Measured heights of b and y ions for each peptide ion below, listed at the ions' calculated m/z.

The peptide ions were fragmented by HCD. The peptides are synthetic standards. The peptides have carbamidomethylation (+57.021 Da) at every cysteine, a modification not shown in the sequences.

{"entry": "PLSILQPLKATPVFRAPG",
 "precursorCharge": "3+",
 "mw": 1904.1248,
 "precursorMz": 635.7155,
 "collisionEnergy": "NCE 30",
 "peak_list": {"173.092": [17, "y2"],"211.144": [52, "b2"],"244.129": [2, "y3"],"298.176": [26, "b3"],"372.214": [23, "y7^2+"],"411.260": [15, "b4"],"422.737": [4, "y8^2+"],"522.303": [14, "y10^2+"],"524.344": [9, "b5"],"531.340": [8, "b10^2+"],"547.299": [12, "y5"],"581.863": [4, "b11^2+"],"627.372": [35, "y12^2+"],"646.367": [7, "y6"],"652.403": [22, "b6"],"691.401": [7, "y13^2+"],"743.420": [87, "y7"],"747.943": [22, "y14^2+"],"749.456": [3, "b7"],"753.458": [4, "b14^2+"],"804.485": [11, "y15^2+"],"844.468": [23, "y8"],"848.001": [100, "y16^2+"],"862.540": [5, "b8"],"904.543": [28, "y17^2+"],"915.505": [34, "y9"],"1043.600": [13, "y10"],"1253.736": [24, "y12"]}}

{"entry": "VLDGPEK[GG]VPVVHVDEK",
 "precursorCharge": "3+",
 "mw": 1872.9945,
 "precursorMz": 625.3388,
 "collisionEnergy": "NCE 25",
 "peak_list": {"147.113": [11, "y1"],"213.160": [22, "b2"],"276.155": [12, "y2"],"328.187": [7, "b3"],"363.693": [4, "y6^2+"],"391.182": [4, "y3"],"461.753": [20, "y8^2+"],"490.251": [5, "y4"],"611.304": [4, "b6"],"627.310": [11, "y5"],"726.378": [9, "y6"],"745.404": [27, "y12^2+"],"773.915": [47, "y13^2+"],"799.930": [12, "b14^2+"],"825.446": [4, "y7"],"831.428": [100, "y14^2+"],"853.441": [8, "b7"],"864.452": [7, "b15^2+"],"887.970": [13, "y15^2+"],"922.499": [48, "y8"],"952.510": [7, "b8"],"1021.568": [10, "y9"]}}

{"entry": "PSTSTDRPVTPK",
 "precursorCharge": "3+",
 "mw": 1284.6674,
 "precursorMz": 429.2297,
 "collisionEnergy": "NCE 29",
 "peak_list": {"147.113": [19, "y1"],"185.092": [25, "b2"],"244.166": [89, "y2"],"345.213": [10, "y3"],"349.221": [9, "y6^2+"],"373.172": [7, "b4"],"457.259": [12, "y8^2+"],"471.238": [17, "b9^2+"],"500.775": [17, "y9^2+"],"521.762": [21, "b10^2+"],"541.334": [7, "y5"],"551.299": [41, "y10^2+"],"594.815": [100, "y11^2+"],"697.436": [4, "y6"],"812.462": [4, "y7"],"913.510": [7, "y8"],"1000.542": [15, "y9"]}}

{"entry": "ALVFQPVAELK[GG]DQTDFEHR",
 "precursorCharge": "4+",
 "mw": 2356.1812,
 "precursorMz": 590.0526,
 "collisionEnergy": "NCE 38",
 "peak_list": {"156.593": [1, "y2^2+"],"175.119": [47, "y1"],"185.128": [100, "b2"],"235.110": [2, "y5^3+"],"284.197": [33, "b3"],"294.648": [3, "y4^2+"],"312.178": [70, "y2"],"352.162": [1, "y5^2+"],"431.265": [8, "b4"],"441.220": [24, "y3"],"524.228": [3, "y8^2+"],"559.324": [11, "b5"],"588.289": [71, "y4"],"600.295": [6, "y14^3+"],"645.297": [22, "y9^2+"],"656.377": [4, "b6"],"701.839": [20, "y10^2+"],"703.316": [45, "y5"],"766.360": [7, "y11^2+"],"801.879": [26, "y12^2+"],"804.363": [44, "y6"],"851.413": [6, "y13^2+"],"899.940": [20, "y14^2+"],"932.422": [44, "y7"],"1047.449": [75, "y8"],"1289.587": [27, "y9"],"1402.671": [14, "y10"],"1531.714": [8, "y11"],"1602.751": [7, "y12"]}}

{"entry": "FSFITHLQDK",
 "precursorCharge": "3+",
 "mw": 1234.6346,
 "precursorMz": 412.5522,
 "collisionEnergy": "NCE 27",
 "peak_list": {"147.113": [20, "y1"],"235.108": [77, "b2"],"262.140": [18, "y2"],"320.674": [19, "y5^2+"],"371.198": [45, "y6^2+"],"390.198": [17, "y3"],"427.740": [49, "y7^2+"],"501.274": [62, "y8^2+"],"503.282": [39, "y4"],"544.790": [100, "y9^2+"],"640.341": [40, "y5"],"741.389": [97, "y6"],"854.473": [34, "y7"]}}

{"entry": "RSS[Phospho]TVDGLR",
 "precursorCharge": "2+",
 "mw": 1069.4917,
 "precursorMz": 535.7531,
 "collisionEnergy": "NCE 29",
 "peak_list": {"175.119": [25, "y1"],"244.140": [17, "b2"],"345.224": [100, "y3"],"411.139": [5, "b3"],"460.251": [8, "y4"],"559.320": [7, "y5"],"611.255": [8, "b5"],"660.367": [32, "y6"],"726.282": [49, "b6"],"827.366": [10, "y7"],"896.387": [11, "b8"]}}

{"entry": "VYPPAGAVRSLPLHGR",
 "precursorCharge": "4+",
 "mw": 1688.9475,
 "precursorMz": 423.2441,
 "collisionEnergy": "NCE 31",
 "peak_list": {"175.119": [5, "y1"],"185.103": [4, "y3^2+"],"232.140": [6, "y2"],"263.139": [7, "b2"],"290.172": [3, "y5^2+"],"369.199": [10, "y3"],"411.911": [2, "y12^3+"],"444.262": [40, "y13^3+"],"476.613": [22, "y14^3+"],"482.283": [2, "y4"],"517.815": [2, "y9^2+"],"553.333": [2, "y10^2+"],"579.336": [11, "y5"],"581.844": [37, "y11^2+"],"617.362": [71, "y12^2+"],"665.889": [100, "y13^2+"],"779.452": [3, "y7"]}}

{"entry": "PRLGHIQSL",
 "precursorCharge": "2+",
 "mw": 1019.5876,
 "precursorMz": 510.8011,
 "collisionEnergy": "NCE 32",
 "peak_list": {"110.071": [1, "immonium H"],"132.102": [13, "y1"],"219.134": [12, "y2"],"254.161": [8, "b2"],"281.166": [30, "b5^2+"],"337.708": [26, "b6^2+"],"347.193": [8, "y3"],"367.245": [2, "b3"],"401.738": [69, "b7^2+"],"424.267": [4, "b4"],"445.254": [18, "b8^2+"],"561.326": [100, "b5"],"597.336": [2, "y5"],"674.410": [62, "b6"],"767.441": [1, "y7"],"802.468": [11, "b7"],"923.542": [2, "y8"]}}

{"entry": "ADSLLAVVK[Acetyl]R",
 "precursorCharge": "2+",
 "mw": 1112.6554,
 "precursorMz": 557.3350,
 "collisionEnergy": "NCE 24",
 "peak_list": {"175.119": [5, "y1"],"187.071": [5, "b2"],"274.103": [14, "b3"],"345.224": [9, "y2"],"364.245": [3, "y6^2+"],"387.187": [18, "b4"],"420.787": [2, "y7^2+"],"444.293": [31, "y3"],"464.303": [3, "y8^2+"],"500.271": [18, "b5"],"543.361": [43, "y4"],"571.309": [12, "b6"],"614.398": [100, "y5"],"670.377": [7, "b7"],"727.482": [57, "y6"],"769.445": [2, "b8"],"840.567": [5, "y7"],"927.599": [5, "y8"]}}

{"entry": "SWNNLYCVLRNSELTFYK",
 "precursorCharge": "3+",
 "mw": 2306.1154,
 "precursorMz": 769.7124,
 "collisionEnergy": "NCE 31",
 "peak_list": {"147.113": [15, "y1"],"274.119": [75, "b2"],"310.176": [32, "y2"],"388.162": [5, "b3"],"457.245": [15, "y3"],"502.204": [6, "b4"],"558.292": [14, "y4"],"579.301": [7, "y9^2+"],"615.289": [10, "b5"],"635.843": [7, "y10^2+"],"671.376": [10, "y5"],"685.377": [9, "y11^2+"],"765.393": [28, "y12^2+"],"800.419": [1, "y6"],"846.924": [83, "y13^2+"],"887.451": [2, "y7"],"903.466": [26, "y14^2+"],"960.488": [40, "y15^2+"],"1001.494": [9, "y8"],"1017.509": [100, "y16^2+"],"1157.595": [1, "y9"],"1270.679": [1, "y10"]}}